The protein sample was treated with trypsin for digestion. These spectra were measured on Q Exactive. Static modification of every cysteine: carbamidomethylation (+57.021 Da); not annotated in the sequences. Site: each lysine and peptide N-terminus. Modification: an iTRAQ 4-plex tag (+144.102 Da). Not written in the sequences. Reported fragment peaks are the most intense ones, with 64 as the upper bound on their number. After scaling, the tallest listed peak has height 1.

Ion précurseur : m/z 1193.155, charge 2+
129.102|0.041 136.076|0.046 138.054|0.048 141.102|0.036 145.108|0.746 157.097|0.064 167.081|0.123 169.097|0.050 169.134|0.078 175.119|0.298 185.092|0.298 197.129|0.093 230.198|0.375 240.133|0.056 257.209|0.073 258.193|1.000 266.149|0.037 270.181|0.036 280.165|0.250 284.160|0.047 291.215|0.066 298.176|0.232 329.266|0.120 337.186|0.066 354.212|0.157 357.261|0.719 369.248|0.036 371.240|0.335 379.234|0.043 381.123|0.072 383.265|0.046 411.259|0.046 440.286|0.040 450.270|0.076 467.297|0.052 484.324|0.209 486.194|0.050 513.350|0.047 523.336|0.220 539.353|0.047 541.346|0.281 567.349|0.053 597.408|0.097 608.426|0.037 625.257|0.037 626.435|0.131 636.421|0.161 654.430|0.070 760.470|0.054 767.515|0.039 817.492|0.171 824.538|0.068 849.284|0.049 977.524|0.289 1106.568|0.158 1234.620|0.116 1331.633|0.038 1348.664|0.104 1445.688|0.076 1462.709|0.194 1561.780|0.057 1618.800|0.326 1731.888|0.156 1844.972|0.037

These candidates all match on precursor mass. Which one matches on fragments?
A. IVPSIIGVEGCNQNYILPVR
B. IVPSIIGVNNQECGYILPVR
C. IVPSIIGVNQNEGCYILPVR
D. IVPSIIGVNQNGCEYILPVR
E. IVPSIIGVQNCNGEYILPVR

Answer: B
How many b and y ions match? 16 for A, 21 for B, 19 for C, 18 for D and 16 for E.

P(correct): 0.99
Fragment annotation: 175.119 -> y1 | 371.240 -> y3 | 484.324 -> y4 | 597.408 -> y5 | 760.470 -> y6 | 817.492 -> y7 | 977.524 -> y8 | 1106.568 -> y9 | 1234.620 -> y10 | 1348.664 -> y11 | 1462.709 -> y12 | 1561.780 -> y13 | 1618.800 -> y14 | 1731.888 -> y15 | 1844.972 -> y16 | 258.193 -> b1 | 357.261 -> b2 | 541.346 -> b4 | 654.430 -> b5 | 767.515 -> b6 | 824.538 -> b7 | 354.212 -> y3-NH3 | 467.297 -> y4-NH3 | 1331.633 -> y11-NH3 | 1445.688 -> y12-NH3 | 523.336 -> b4-H2O | 636.421 -> b5-H2O | 230.198 -> a1 | 329.266 -> a2 | 513.350 -> a4 | 626.435 -> a5 | 129.102 -> internal-GV-CO | 157.097 -> internal-GV | 167.081 -> internal-PS-H2O | 169.134 -> internal-VP-CO | 185.092 -> internal-PS | 197.129 -> internal-VP | 266.149 -> internal-VPS-H2O | 270.181 -> internal-IGV | 280.165 -> internal-PSI-H2O | 284.160 -> internal-VPS | 298.176 -> internal-PSI | 381.123 -> internal-CGY | 383.265 -> internal-IIGV | 411.259 -> internal-PSII | 486.194 -> internal-NNQE | 567.349 -> internal-PSIIGV | 136.076 -> Imm-Y | 145.108 -> cleaved tag